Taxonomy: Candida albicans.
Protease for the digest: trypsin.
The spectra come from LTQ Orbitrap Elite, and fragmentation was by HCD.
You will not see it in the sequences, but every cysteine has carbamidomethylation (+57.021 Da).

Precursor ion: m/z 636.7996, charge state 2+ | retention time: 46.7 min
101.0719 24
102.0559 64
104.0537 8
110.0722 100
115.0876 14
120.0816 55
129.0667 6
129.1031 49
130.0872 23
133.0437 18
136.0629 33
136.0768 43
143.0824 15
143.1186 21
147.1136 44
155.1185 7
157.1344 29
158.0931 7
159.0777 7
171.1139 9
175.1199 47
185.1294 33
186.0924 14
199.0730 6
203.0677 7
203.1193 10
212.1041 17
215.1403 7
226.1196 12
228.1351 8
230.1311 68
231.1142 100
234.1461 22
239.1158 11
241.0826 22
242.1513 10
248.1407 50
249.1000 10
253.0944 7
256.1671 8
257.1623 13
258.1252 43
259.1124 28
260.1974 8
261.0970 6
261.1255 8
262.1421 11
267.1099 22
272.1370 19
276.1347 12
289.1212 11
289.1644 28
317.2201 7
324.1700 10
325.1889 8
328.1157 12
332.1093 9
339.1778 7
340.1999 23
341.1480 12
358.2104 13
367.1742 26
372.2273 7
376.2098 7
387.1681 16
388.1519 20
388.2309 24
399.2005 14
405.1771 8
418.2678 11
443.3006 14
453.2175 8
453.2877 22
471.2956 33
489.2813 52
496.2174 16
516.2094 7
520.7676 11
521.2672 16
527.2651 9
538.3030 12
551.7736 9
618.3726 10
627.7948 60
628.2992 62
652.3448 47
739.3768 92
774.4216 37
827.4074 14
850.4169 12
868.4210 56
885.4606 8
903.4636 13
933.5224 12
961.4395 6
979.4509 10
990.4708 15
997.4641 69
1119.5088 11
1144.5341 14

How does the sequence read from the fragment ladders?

Given a precursor m/z of 636.7996 and a charge of 2+, the neutral mass equals 1271.585 Da.

Stepping through the y ions from the C-terminus, beginning from water plus a proton (19.018):
y1 175.1199: +156.1021 = R
y2 289.1644: +114.0445 = N
y3 388.2309: +99.0665 = V
y4 489.2813: +101.0504 = T
y5 652.3448: +163.0635 = Y
y6 739.3768: +87.0320 = S
y7 868.4210: +129.0442 = E
y8 997.4641: +129.0431 = E
y9 1144.5341: +147.0700 = F
What remains between the final y ion and the whole peptide (MH+)? 128.06 = Q

Series: b; read from: N-terminus; start: a proton (1.007):
b2 276.1347: +275.1274 = possibly F + Q, or K + M(+15.99)
b3 405.1771: +129.0424 = E

Match: QFEESYTVNR, calculated mass 1271.578 Da.

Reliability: confident, 99%
Assignments: 101.0719 a1 | 102.0559 imm E | 120.0816 imm F | 136.0768 imm Y | 158.0931 y1-NH3 | 175.1199 y1 | 248.1407 a2 | 258.1252 b2-H2O | 259.1124 b2-NH3 | 272.1370 y2-NH3 | 276.1347 b2 | 289.1644 y2 | 387.1681 b3-H2O | 388.1519 b3-NH3 | 388.2309 y3 | 405.1771 b3 | 489.2813 y4 | 516.2094 b4-H2O | 627.7948 prec-H2O 2+ | 628.2992 prec-H2O 2+ iso1 | 652.3448 y5 | 739.3768 y6 | 850.4169 y7-H2O | 868.4210 y7 | 979.4509 y8-H2O | 997.4641 y8 | 1144.5341 y9
Looks chimeric with: IAAASDEMEYAQTGAHDK [z=3] - 147.1136 y1 | 185.1294 b2 | 256.1671 b3 | 262.1421 y2 | 399.2005 y3 | 827.4074 y8 | 990.4708 y9 | 1119.5088 y10